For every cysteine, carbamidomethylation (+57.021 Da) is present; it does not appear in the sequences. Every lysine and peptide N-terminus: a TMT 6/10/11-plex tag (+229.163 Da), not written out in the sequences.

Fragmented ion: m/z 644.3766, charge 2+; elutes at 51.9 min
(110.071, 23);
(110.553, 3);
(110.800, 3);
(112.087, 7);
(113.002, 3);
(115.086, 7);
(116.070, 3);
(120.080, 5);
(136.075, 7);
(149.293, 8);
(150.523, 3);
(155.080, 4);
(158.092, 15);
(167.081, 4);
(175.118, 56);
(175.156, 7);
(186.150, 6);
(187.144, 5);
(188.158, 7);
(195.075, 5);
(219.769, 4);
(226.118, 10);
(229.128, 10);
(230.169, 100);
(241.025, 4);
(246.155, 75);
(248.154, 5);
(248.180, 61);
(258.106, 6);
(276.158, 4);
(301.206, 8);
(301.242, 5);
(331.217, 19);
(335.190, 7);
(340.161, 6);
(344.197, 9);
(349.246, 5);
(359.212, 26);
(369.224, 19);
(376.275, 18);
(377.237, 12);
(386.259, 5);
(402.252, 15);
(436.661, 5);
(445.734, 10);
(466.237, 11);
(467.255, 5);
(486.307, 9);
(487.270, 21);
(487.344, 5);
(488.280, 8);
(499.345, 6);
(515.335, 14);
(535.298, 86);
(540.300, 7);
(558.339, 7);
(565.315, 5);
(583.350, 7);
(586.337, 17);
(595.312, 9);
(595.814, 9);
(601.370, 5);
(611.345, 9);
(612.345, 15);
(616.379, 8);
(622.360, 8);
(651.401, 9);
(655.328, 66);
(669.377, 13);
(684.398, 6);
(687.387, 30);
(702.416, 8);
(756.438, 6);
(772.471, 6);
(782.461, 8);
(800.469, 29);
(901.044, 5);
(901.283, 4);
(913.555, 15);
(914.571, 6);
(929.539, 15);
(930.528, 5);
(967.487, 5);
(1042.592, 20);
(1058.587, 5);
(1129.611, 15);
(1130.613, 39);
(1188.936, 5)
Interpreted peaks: 175.12 y1, 246.16 y2, 488.28 y4, 601.37 y5, 702.42 y6, 929.54 y8, 359.21 b1, 487.27 b2, 586.34 b3, 687.39 b4, 800.47 b5, 913.56 b6, 1042.59 b7, 158.09 y1-17, 229.13 y2-17, 583.35 y5-18, 684.40 y6-18, 669.38 b4-18, 782.46 b5-18, 331.22 a1, 558.34 a3, 772.47 a5, 112.09 immonium R-17, 230.17 cleaved tag
Likeliest peptide: EQVTLLEAR, 99%
Modified residues: only the fixed ones
Matched intensity: 43%
Cleavages seen: 8 of 8
Organism: Mus musculus
Neutral mass: 1286.739 Da
Residues the ladder does not order: none

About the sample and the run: The study covers Homo sapiens and Mus musculus. Experimental condition: method: TMT isobaric labelling, high pH reversed-phase fractionation, nanoLC-MS/MS DDA; fraction: fraction 7. The peptides come from proteins digested with trypsin. MS2 fragmentation method: HCD.